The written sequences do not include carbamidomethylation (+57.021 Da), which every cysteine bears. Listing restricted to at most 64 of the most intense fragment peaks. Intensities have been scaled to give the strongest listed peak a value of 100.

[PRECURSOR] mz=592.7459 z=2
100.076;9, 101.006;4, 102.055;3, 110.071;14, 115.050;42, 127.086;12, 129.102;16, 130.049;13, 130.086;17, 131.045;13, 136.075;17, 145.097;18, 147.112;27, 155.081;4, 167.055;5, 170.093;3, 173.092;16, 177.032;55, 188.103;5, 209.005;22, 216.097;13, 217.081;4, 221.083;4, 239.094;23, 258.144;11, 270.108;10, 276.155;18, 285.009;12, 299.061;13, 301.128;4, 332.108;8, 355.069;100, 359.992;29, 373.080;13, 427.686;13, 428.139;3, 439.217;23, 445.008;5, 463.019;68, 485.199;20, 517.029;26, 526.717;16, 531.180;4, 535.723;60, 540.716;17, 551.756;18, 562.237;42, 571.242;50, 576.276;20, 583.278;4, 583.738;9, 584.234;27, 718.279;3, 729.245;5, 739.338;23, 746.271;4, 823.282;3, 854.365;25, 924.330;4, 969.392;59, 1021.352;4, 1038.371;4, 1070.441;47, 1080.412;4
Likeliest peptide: (carb)-ATDDYHYEK
Confidence in the match: 99%
Mods: carbamylation on the N-terminus; Formula: C51H69N13O20; Calculated monoisotopic mass: 1183.4782 Da; Error: -0.8 ppm; Share of listed intensity explained: 47%; Protein: Splicing factor C9orf78 (C9orf78, Q9NZ63); Stretches of unproven order: none
Peak annotations:
100.076;9 (?), 101.006;4 (?), 102.055;3 (Imm-E), 110.071;14 (Imm-H), 115.050;42 (b1), 127.086;12 (?), 129.102;16 (y1-H2O), 130.049;13 (?), 130.086;17 (y1-NH3), 131.045;13 (?), 136.075;17 (Imm-Y), 145.097;18 (?), 147.112;27 (y1), 155.081;4 (?), 167.055;5 (?), 170.093;3 (?), 173.092;16 (?), 177.032;55 (?), 188.103;5 (a2), 209.005;22 (?), 216.097;13 (b2), 217.081;4 (int TD), 221.083;4 (?), 239.094;23 (?), 258.144;11 (y2-H2O), 270.108;10 (?), 276.155;18 (y2), 285.009;12 (?), 299.061;13 (?), 301.128;4 (int YH), 332.108;8 (int TDD), 355.069;100 (?), 359.992;29 (?), 373.080;13 (?), 427.686;13 (y6 2+), 428.139;3 (b4-H2O), 439.217;23 (y3), 445.008;5 (?), 463.019;68 (?), 485.199;20 (y7 2+), 517.029;26 (?), 526.717;16 (y8-H2O 2+), 531.180;4 (int DDYH), 535.723;60 (y8 2+), 540.716;17 (?), 551.756;18 (?), 562.237;42 (?), 571.242;50 (?), 576.276;20 (y4), 583.278;4 (?), 583.738;9 (p-H2O 2+), 584.234;27 (p-NH3 2+), 718.279;3 (a6), 729.245;5 (?), 739.338;23 (y5), 746.271;4 (b6), 823.282;3 (?), 854.365;25 (y6), 924.330;4 (?), 969.392;59 (y7), 1021.352;4 (?), 1038.371;4 (b8), 1070.441;47 (y8), 1080.412;4 (?)

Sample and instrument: Species sampled: Homo sapiens. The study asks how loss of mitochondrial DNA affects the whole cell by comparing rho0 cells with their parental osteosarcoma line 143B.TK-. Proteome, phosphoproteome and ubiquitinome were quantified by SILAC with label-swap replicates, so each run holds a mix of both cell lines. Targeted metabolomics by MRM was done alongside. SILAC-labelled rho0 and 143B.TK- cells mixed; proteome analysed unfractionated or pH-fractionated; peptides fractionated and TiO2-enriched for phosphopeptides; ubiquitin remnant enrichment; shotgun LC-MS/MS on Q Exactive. Experimental condition: material: cells; strain: 143B.TK- and its rho0 derivative (mixed); method: SILAC labelling, Q Exactive; silac mix: rho0 cells versus parental 143B.TK- cells; fraction: pH 5. Digestion enzyme: trypsin. Which fragmentation method? HCD.